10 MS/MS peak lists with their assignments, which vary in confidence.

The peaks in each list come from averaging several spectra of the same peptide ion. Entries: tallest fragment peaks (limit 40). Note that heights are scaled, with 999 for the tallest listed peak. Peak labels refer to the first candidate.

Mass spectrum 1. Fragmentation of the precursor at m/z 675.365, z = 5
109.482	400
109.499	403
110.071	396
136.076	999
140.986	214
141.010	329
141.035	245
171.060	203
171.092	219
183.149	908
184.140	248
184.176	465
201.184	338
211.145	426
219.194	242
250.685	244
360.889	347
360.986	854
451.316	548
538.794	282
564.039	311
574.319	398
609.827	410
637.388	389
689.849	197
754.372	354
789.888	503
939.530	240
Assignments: [(136.076, "imm Y"), (183.149, "internal PL-CO"), (451.316, "y1"), (789.888, "b11^2"), (211.145, "internal PL"), (609.827, "b8^2"), (574.319, "b7^2"), (110.071, "imm H"), (637.388, "y3"), (754.372, "b10^2"), (538.794, "b6^2"), (939.530, "b5"), (689.849, "b9^2")]
Possible peptides:
1. (+304.21)-FTLLC(+57.02)HAAC(+57.02)EAPLVLPLGGFTYGEK(+304.21): 90%

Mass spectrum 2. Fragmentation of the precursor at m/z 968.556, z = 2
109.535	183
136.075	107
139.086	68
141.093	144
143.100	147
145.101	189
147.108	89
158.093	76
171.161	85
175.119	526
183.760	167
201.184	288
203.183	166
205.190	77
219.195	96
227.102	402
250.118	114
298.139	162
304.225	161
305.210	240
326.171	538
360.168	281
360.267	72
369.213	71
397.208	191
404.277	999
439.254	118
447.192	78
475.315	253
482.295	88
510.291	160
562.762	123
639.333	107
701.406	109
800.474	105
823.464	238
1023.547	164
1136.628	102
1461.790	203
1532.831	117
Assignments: [(404.277, "b1"), (326.171, "internal PEV"), (175.119, "y1"), (475.315, "b2"), (305.210, "cleaved tag"), (823.464, "y7"), (1461.790, "y13"), (397.208, "internal APEV"), (1023.547, "y9"), (298.139, "internal APE"), (510.291, "internal PEVIA"), (439.254, "internal PEVI"), (1532.831, "y14"), (701.406, "b4"), (136.075, "imm Y"), (639.333, "internal PEVIAE"), (800.474, "b5"), (1136.628, "y10"), (158.093, "y1-NH3")]
Possible peptides:
1. (+304.21)-VAPEVIAEYTVTALR: 99%

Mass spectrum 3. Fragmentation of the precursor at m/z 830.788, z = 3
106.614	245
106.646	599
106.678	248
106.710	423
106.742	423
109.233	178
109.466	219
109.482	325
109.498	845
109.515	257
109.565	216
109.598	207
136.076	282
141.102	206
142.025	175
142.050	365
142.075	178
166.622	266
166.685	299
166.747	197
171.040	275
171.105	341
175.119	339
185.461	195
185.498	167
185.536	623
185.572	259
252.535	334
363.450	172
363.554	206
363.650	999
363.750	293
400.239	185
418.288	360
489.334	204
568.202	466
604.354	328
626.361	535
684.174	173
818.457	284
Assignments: [(626.361, "y6"), (175.119, "y1"), (604.354, "b3"), (818.457, "b5"), (136.076, "imm Y"), (489.334, "b2")]
Possible peptides:
1. (+304.21)-LADVDLSGNQLYGTIPPSLGR: 90%

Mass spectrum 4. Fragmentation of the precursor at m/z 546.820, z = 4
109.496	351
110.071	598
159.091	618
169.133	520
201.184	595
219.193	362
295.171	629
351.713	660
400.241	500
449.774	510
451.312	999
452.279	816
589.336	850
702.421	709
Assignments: [(451.312, "y1"), (589.336, "b2"), (452.279, "b1"), (702.421, "b3"), (351.713, "b3^2"), (295.171, "b2^2"), (159.091, "imm W"), (110.071, "imm H"), (449.774, "b5^2"), (400.241, "b4^2")]
Possible peptides:
1. (+304.21)-FHLPVWLGFGGAFK(+304.21): 90%

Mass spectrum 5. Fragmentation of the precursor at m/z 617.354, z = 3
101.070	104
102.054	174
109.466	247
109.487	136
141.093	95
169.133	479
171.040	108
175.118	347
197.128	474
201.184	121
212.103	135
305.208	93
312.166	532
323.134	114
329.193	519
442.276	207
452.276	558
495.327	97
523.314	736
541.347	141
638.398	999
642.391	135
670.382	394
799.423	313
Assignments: [(638.398, "y6"), (523.314, "b2"), (452.276, "b1"), (312.166, "y3-NH3"), (329.193, "y3"), (169.133, "internal PV-CO"), (197.128, "internal PV"), (670.382, "b3"), (175.118, "y1"), (799.423, "b4"), (442.276, "y4"), (102.054, "imm E"), (541.347, "y5"), (642.391, "a3"), (101.070, "imm Q"), (495.327, "a2"), (305.208, "cleaved tag")]
Possible peptides:
1. (+304.21)-FAFEQTAIPVIPGR: 99%

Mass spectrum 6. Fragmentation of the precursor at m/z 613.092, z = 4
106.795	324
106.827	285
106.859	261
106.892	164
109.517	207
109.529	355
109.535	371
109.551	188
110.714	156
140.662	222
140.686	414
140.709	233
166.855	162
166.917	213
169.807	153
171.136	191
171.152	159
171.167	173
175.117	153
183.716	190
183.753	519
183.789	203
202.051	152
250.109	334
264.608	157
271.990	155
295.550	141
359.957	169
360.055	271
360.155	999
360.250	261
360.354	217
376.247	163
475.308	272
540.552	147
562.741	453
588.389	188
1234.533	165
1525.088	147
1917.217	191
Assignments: [(475.308, "b2"), (588.389, "b3"), (376.247, "b1"), (175.117, "y1")]
Possible peptides:
1. (+304.21)-AVLVGTTSVEQSDELSQLLR: 60%
2. something unlisted: 40%

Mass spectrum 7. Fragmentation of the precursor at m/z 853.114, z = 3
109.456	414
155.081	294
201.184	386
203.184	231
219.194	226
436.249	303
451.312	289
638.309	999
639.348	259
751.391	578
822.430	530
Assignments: [(638.309, "b3"), (751.391, "b4"), (822.430, "b5"), (436.249, "b1"), (155.081, "internal PG"), (451.312, "y1")]
Possible peptides:
1. (+304.21)-MSDLAQSLGMPPGLSEGMK(+304.21): 90%

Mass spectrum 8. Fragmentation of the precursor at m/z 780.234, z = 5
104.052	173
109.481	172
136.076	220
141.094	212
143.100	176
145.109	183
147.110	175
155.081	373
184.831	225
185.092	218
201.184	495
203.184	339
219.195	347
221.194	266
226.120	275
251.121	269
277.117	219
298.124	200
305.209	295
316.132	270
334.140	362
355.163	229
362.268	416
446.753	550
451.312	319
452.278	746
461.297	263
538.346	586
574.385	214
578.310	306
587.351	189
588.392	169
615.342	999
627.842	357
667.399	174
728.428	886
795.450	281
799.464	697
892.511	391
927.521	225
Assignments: [(615.342, "b2"), (728.428, "b3"), (452.278, "b1"), (799.464, "b4"), (538.346, "y2"), (446.753, "y6^2"), (892.511, "y6"), (155.081, "internal PG"), (334.140, "internal FEG"), (451.312, "y1"), (305.209, "cleaved tag"), (795.450, "y5"), (226.120, "internal PGA"), (316.132, "internal PSM"), (355.163, "internal PGAE"), (927.521, "b5"), (136.076, "imm Y"), (277.117, "internal FE"), (185.092, "internal PS"), (298.124, "internal PSM-H2O"), (587.351, "a2"), (667.399, "y3"), (104.052, "imm M")]
Possible peptides:
1. (+304.21)-FYLAQNNVMFEGILLK(+304.21)PSMVTPGAESK(+304.21): 90%

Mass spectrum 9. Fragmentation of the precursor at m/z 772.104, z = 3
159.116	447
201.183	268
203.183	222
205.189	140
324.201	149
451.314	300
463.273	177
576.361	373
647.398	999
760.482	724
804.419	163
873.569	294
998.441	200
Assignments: [(647.398, "b4"), (760.482, "b5"), (576.361, "b3"), (451.314, "y1"), (873.569, "b6"), (463.273, "b2")]
Possible peptides:
1. (+304.21)-SALAILMNLGMIDESK(+304.21): 90%

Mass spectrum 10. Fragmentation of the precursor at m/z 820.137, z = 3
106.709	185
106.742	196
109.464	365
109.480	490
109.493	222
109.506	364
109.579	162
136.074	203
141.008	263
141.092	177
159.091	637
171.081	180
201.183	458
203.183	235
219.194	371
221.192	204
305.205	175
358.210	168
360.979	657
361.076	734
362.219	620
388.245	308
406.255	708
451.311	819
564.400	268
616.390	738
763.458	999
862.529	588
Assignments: [(763.458, "b4"), (451.311, "y1"), (616.390, "b3"), (406.255, "b1"), (159.091, "imm W"), (862.529, "b5"), (564.400, "y2"), (305.205, "cleaved tag"), (358.210, "internal PLF")]
Possible peptides:
1. (+304.21)-TPLFVINAAFDSWQIK(+304.21): 90%

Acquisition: Sample origin: Arabidopsis thaliana. Fragmentation was carried out by HCD.